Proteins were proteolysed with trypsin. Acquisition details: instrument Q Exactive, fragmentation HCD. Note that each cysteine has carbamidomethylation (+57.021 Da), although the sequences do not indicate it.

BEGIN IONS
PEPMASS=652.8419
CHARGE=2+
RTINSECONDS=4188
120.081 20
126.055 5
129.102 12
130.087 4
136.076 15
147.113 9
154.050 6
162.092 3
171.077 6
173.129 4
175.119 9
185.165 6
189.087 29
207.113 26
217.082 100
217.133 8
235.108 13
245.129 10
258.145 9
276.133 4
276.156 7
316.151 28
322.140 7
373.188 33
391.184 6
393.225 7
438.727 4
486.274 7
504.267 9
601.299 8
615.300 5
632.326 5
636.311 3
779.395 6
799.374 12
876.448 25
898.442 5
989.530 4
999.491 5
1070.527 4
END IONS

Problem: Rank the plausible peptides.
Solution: SEVLPFQIDEK
Certainty: 0.99

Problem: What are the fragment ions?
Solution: 147.113 -> y1, 276.156 -> y2, 391.184 -> y3, 504.267 -> y4, 632.326 -> y5, 779.395 -> y6, 876.448 -> y7, 438.727 -> y7(2+), 989.530 -> y8, 217.082 -> b2, 316.151 -> b3, 129.102 -> y1-18, 130.087 -> y1-17, 258.145 -> y2-18, 615.300 -> y5-17, 189.087 -> a2, 217.133 -> int. PF-28, 245.129 -> int. PF, 276.133 -> int. FQ, 373.188 -> int. PFQ, 486.274 -> int. LPFQ, 601.299 -> int. PFQID, 120.081 -> immonium F

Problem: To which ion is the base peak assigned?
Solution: Ion b2 is the peak at m/z 217.082: the first 2 residues (SE), charge 1+.

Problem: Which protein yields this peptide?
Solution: Aspartate--tRNA(Asp/Asn) ligase (aspS, Q73MC2), residues 110 to 120.